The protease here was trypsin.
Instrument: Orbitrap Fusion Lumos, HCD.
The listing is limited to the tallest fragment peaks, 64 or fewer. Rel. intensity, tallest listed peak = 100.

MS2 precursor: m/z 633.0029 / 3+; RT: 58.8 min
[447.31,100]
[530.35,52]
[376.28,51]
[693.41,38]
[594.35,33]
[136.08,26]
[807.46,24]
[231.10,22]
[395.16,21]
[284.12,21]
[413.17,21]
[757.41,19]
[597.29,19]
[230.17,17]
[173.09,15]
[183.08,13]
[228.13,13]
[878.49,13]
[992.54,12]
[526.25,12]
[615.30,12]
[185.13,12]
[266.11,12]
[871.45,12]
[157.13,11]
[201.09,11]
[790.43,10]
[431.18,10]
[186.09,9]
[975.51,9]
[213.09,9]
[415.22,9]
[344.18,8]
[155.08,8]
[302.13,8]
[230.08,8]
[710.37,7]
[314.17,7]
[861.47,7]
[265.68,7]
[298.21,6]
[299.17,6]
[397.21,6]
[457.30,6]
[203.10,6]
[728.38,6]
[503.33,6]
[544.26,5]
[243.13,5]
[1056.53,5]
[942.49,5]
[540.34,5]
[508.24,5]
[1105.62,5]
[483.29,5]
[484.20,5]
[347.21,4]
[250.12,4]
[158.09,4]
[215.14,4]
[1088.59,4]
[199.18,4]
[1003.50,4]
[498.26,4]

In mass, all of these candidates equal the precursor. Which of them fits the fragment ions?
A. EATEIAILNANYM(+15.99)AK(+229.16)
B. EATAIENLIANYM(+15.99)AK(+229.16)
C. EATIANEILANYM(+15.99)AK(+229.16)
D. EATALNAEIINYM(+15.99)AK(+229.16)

Candidate A. Ion types: b and y; matched: 13 for A, 9 for B, 9 for C and 7 for D.

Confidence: very high, 99%
Fragment ions: 447.31 y2, 530.35 y3-CH4SO, 376.28 y1, 693.41 y4-CH4SO, 594.35 y3, 136.08 Y immonium, 807.46 y5-CH4SO, 231.10 TE internal, 284.12 b3-H2O, 413.17 b4-H2O, 757.41 y4, 597.29 b6-H2O, 230.17 whole tag, 173.09 a2, 183.08 b2-H2O, 228.13 LN internal, 878.49 y6-CH4SO, 992.54 y7-CH4SO, 526.25 b5-H2O, 615.30 b6, 185.13 IA internal, 871.45 y5, 157.13 IA-CO internal, 201.09 b2, 431.18 b4, 186.09 NA internal, 213.09 TE-H2O internal, 415.22 ATEI internal, 344.18 TEI internal, 302.13 b3, 710.37 b7-H2O, 314.17 EIA internal, 298.21 IAI internal, 299.17 LNA internal, 203.10 TE-CO internal, 728.38 b7, 544.26 b5, 243.13 EI internal, 1056.53 y7, 942.49 y6, 1105.62 y8-CH4SO, 158.09 NA-CO internal, 215.14 EI-CO internal